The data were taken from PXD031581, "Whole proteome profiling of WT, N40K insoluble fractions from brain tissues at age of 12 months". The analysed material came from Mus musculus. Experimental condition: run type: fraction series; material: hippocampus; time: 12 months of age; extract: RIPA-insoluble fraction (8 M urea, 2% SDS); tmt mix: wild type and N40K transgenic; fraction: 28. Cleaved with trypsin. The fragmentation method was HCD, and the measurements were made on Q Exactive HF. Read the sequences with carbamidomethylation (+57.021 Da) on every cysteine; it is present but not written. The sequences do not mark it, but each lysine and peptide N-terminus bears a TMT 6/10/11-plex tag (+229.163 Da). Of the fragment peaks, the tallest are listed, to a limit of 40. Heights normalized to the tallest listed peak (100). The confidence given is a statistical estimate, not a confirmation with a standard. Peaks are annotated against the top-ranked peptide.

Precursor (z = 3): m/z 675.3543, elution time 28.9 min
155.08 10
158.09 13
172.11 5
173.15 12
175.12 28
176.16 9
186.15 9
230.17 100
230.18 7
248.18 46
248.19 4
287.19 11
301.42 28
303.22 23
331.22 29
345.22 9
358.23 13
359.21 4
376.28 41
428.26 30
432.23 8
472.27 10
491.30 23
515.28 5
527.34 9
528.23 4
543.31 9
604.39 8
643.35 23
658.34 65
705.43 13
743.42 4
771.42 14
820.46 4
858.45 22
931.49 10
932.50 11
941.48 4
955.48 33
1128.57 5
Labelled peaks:
| m/z | ion |
|---|---|
| 376.28 | y1+ |
| 491.30 | y2+ |
| 604.39 | y3+ |
| 705.43 | y4+ |
| 820.46 | y5+ |
| 358.23 | b1+ |
| 472.27 | b2+ |
| 543.31 | b3+ |
| 658.34 | b4+ |
| 771.42 | b5+ |
| 858.45 | b6+ |
| 931.49 | y6-NH3+ |
| 743.42 | a5+ |
| 230.17 | intact tag |
| 932.50 | y6-NH3+ isotope |
Match: QNADISAM(ox)QDTIN(deam)K (confidence 99%)
Mods: oxidation on M8 and deamidation on N13
Formula: C78[13C]8H144N20[15N]2O31S
Calculated monoisotopic mass: 2023.0298 Da
Share of listed intensity explained: 49%
Backbone bonds with an ion: 11 of 13
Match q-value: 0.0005
Organism: Mus musculus
Order taken from the database: A7-Q9